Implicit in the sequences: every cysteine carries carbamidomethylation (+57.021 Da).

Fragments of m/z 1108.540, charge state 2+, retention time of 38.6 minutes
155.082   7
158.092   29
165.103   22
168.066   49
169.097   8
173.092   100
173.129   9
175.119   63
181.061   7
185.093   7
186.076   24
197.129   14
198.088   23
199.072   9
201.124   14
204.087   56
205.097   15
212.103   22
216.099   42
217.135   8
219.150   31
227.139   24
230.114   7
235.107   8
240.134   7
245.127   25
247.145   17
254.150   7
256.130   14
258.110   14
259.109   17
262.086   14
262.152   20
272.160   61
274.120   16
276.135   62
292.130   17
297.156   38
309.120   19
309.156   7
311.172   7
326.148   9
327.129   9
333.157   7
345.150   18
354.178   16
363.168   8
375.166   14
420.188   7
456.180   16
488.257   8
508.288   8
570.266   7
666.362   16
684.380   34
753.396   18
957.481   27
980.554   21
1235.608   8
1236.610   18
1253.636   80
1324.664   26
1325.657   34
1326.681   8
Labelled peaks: b2 173.09, y12 1253.64, y1 175.12, b3 272.16, internal PAQ 297.16, y13 iso1 1325.66, y1-NH3 158.09, y9 957.48, y13 1324.66, y2-NH3 245.13, y2 262.15, y12-NH3 1236.61, y7 753.40, internal GFS 292.13, internal GFS-H2O 274.12, internal PAQG 354.18, y6 666.36, y12-H2O 1235.61, y4 508.29, internal GFSA 363.17, internal QGFS 420.19, b2-H2O 155.08, internal QGF 333.16, internal APA 240.13, b3-H2O 254.15
Likeliest peptide: TAVFQ[Deamidated]SQEAPAQGFSASFVSR
Posterior probability: 0.50
Other candidates: TAVFQSQEAPAQGFSASFVSR with an M+1 precursor (0.30); TAVFQSQ[Deamidated]EAPAQGFSASFVSR (0.15)
Protein: Cubilin (CUBN, O60494) | Location: 2899-2919 | Organism: Homo sapiens | Measured neutral mass: 2215.065 Da

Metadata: This one is from Homo sapiens. Conditions of this sample: material: urinary exosomes. How were the ions fragmented? By HCD.